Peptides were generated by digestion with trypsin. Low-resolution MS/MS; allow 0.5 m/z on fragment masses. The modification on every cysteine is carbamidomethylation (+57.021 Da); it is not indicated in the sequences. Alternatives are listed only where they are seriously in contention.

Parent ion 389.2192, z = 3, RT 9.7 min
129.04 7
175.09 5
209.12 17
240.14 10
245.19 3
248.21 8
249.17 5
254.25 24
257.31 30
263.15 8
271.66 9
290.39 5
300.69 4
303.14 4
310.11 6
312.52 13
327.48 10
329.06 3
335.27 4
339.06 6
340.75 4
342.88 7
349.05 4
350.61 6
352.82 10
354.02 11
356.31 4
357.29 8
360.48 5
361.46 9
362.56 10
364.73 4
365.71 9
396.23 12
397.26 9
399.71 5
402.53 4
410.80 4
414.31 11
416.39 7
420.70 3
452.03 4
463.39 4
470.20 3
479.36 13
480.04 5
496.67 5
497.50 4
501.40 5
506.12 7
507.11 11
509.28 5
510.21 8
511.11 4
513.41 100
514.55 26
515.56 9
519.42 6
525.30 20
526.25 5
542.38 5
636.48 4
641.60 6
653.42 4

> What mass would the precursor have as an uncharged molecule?
1164.636 Da [(m/z − 1.00728) × 3].

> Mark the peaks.
  416.39 y3
  513.41 y4
  641.60 y5
  479.36 y8^2
  209.12 b2
  310.11 b3
  525.30 b5
  263.15 b5^2
  653.42 b6
  327.48 b6^2
  510.21 b9^2
  254.25 b5-H2O^2
  257.31 y6^3 or y4^2
  514.55 y4+i
  526.25 b5+i

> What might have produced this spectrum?
HATSQQPLRK
Chance of being right: 99%

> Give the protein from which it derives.
Septin-8 (Septin8, Q8CHH9, Mus musculus), residues 414 to 423; it is shared, with other genes numbering 1.

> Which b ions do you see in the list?
b2, b3, b5, b6 and b9.